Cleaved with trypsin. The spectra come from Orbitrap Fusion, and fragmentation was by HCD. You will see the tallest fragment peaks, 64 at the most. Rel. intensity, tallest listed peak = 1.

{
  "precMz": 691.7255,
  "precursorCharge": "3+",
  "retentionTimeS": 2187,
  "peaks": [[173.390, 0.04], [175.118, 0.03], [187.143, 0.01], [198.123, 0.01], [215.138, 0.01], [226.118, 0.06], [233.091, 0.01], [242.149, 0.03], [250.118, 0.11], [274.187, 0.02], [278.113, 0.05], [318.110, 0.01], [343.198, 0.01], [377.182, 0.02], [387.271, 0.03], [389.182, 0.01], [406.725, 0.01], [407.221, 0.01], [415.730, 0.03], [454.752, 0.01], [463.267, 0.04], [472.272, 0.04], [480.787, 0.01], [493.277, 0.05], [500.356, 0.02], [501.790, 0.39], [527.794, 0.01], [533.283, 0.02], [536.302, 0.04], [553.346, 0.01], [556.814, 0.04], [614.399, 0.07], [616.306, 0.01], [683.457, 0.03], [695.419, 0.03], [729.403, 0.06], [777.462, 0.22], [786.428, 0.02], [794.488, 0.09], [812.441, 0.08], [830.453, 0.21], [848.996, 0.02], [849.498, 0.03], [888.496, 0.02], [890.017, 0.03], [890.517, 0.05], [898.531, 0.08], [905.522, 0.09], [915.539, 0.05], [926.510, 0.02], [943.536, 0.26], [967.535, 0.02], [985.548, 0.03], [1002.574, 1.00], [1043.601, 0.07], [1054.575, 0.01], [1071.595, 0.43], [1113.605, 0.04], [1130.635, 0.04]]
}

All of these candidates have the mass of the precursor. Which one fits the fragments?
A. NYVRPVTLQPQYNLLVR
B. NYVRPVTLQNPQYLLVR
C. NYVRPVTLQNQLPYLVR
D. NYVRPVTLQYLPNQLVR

A.

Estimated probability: 99%
Interpreted peaks: y1 = 175.118, TL-CO internal = 187.143, QP-CO internal = 198.123, TL internal = 215.138, QP internal = 226.118, LQ internal = 242.149, a2 = 250.118, y2 = 274.187, b2 = 278.113, TLQ internal = 343.198, b3 = 377.182, y3 = 387.271, PQY internal = 389.182, b7-H2O++ = 406.725, b7-NH3++ = 407.221, b7++ = 415.730, b8-H2O++ = 463.267, b8++ = 472.272, y8-NH3++ = 493.277, y4 = 500.356, y8++ = 501.790, b4 = 533.283, b9++ = 536.302, y5 = 614.399, PQYNL internal = 616.306, b6 = 729.403, y6 = 777.462, b7-H2O = 812.441, b7 = 830.453, y14++ = 848.996, y14++ 13C = 849.498, y7-NH3 = 888.496, y15-NH3++ = 890.017, y15-NH3++ 13C = 890.517, y15++ = 898.531, y7 = 905.522, a8 = 915.539, b8-NH3 = 926.510, b8 = 943.536, y8-NH3 = 985.548, y8 = 1002.574, a9 = 1043.601, b9-NH3 = 1054.575, b9 = 1071.595, y9-NH3 = 1113.605, y9 = 1130.635